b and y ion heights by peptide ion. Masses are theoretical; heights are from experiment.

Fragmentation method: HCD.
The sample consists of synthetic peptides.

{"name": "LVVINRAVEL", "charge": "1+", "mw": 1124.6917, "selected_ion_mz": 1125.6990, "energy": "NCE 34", "m_z": [213.160, 312.228, 425.312, 539.355, 587.351, 695.456, 701.394, 766.493, 814.478, 865.562, 913.547, 994.604, 1012.615], "intensity": [330, 360, 70, 20, 60, 240, 60, 70, 30, 70, 20, 290, 999], "ann": ["b2", "b3", "b4", "b5", "y5", "b6", "y6", "b7", "y7", "b8", "y8", "b9", "y9"]}

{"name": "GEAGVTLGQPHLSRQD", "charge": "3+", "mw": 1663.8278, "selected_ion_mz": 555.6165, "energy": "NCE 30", "m_z": [187.071, 258.108, 262.103, 315.130, 378.193, 414.198, 418.204, 426.720, 490.749, 505.237, 515.246, 519.260, 575.802, 618.321, 626.326, 628.330, 675.860, 685.352, 704.371, 739.889, 755.379, 852.432, 1037.512, 1150.596], "intensity": [679, 160, 20, 140, 40, 70, 80, 360, 30, 160, 40, 350, 360, 210, 999, 40, 170, 40, 360, 300, 60, 739, 180, 30], "ann": ["b2", "b3", "y2", "b4", "y6 2+", "b5", "y3", "y7 2+", "y8 2+", "y4", "b6", "y9 2+", "y10 2+", "y5", "y11 2+", "b7", "y12 2+", "b8", "y13 2+", "y14 2+", "y6", "y7", "y9", "y10"]}

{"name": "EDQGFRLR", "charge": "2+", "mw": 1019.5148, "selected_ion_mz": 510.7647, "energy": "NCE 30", "m_z": [175.119, 245.077, 288.203, 324.701, 388.730, 446.243, 648.394, 733.326, 846.410], "intensity": [160, 20, 50, 30, 999, 150, 20, 40, 50], "ann": ["y1", "b2", "y2", "y5 2+", "y6 2+", "y7 2+", "y5", "b6", "b7"]}

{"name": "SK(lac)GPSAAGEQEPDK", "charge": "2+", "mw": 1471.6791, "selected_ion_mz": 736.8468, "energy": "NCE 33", "m_z": [147.113, 262.140, 288.155, 345.177, 359.193, 442.230, 488.235, 493.233, 564.762, 593.273, 616.294, 671.336, 693.331, 745.336, 802.358, 873.395, 944.432, 1031.464, 1114.501, 1128.517, 1185.538], "intensity": [127, 49, 376, 320, 404, 19, 55, 11, 131, 52, 78, 12, 33, 40, 322, 443, 206, 168, 16, 381, 999], "ann": ["y1", "y2", "b2", "b3", "y3", "b4", "y4", "b10 2+", "y11 2+", "y12 2+", "y5", "b7", "y13 2+", "y6", "y7", "y8", "y9", "y10", "b11", "y11", "y12"]}

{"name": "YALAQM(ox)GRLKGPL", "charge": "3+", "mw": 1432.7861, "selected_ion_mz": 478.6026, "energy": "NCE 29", "m_z": [229.155, 235.108, 286.176, 348.192, 370.742, 414.271, 444.260, 508.289, 543.808, 600.350, 635.869, 740.478, 887.513, 1015.572, 1086.609], "intensity": [160, 440, 190, 50, 10, 40, 60, 230, 719, 999, 500, 80, 70, 30, 30], "ann": ["y2", "b2", "y3", "b3", "y7 2+", "y4", "y8 2+", "y9 2+", "y10 2+", "y11 2+", "y12 2+", "y7", "y8", "y9", "y10"]}

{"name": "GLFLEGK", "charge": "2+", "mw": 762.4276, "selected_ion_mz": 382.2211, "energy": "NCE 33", "m_z": [147.113, 171.113, 204.134, 318.181, 333.177, 446.261, 593.329], "intensity": [341, 262, 999, 21, 612, 591, 589], "ann": ["y1", "b2", "y2", "b3", "y3", "y4", "y5"]}